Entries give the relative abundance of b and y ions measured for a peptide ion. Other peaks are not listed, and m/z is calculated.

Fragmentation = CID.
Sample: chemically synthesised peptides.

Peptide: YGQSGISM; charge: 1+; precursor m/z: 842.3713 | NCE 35
349.151 [0.230] [b3]
436.183 [0.100] [b4]
493.204 [0.130] [b5]
494.228 [0.130] [y5]
606.288 [1.000] [b6]
622.286 [0.090] [y6]
679.308 [0.040] [y7]
693.320 [0.380] [b7]

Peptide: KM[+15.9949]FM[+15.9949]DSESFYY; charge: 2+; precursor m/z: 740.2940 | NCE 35
345.145 [0.260] [y2]
492.213 [0.030] [y3]
494.691 [0.020] [b8(2+)]
568.225 [0.080] [b9(2+)]
570.241 [0.030] [b4]
579.245 [0.030] [y4]
649.757 [1.000] [b10(2+)]
685.268 [0.040] [b5]
708.288 [0.030] [y5]
772.300 [0.020] [b6]
795.320 [0.010] [y6]
901.343 [0.100] [b7]
988.375 [0.090] [b8]
1135.443 [0.490] [b9]
1298.507 [0.060] [b10]

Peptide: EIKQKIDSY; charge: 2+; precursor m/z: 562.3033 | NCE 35
269.113 [0.250] [y2]
441.240 [0.500] [y7(2+)]
471.766 [0.125] [b8(2+)]
497.782 [1.000] [y8(2+)]
625.319 [0.125] [y5]
753.378 [0.250] [y6]
855.493 [0.125] [b7]
881.473 [0.250] [y7]